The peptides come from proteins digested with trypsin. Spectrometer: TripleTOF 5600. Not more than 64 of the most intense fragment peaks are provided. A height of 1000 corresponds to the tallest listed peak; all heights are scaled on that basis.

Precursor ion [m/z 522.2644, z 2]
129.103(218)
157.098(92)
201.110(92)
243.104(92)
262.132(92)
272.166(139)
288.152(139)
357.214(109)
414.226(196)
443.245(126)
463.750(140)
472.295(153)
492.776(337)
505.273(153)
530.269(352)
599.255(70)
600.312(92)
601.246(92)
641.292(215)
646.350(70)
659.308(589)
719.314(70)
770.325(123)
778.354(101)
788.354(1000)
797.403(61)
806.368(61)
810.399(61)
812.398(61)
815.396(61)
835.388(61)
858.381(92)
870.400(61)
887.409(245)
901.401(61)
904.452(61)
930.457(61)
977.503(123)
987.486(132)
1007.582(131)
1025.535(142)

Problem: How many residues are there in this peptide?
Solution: Peptide length = 10 residues.

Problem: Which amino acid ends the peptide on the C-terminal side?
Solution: Arginine [R].

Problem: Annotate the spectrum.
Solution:
ion	m/z
y2 +PR	272.166
y5 +SGN	530.269
y6 +E	659.308
y7 +E	788.354
y8 +V	887.409
b2 +GV	157.098
y6-H2O	641.292
y8-NH3	870.400
a2	129.103

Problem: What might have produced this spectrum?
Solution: GVVEESGNPR
Confidence in the match: fairly confident

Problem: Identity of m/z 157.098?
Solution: Ion b2 is the peak at m/z 157.098: the first 2 residues (GV), charge 1+.

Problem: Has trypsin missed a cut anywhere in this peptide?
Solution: Missed sites: 0.

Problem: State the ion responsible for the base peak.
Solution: It is y7 at m/z 788.354: the last 7 residues (EESGNPR), charge 1+.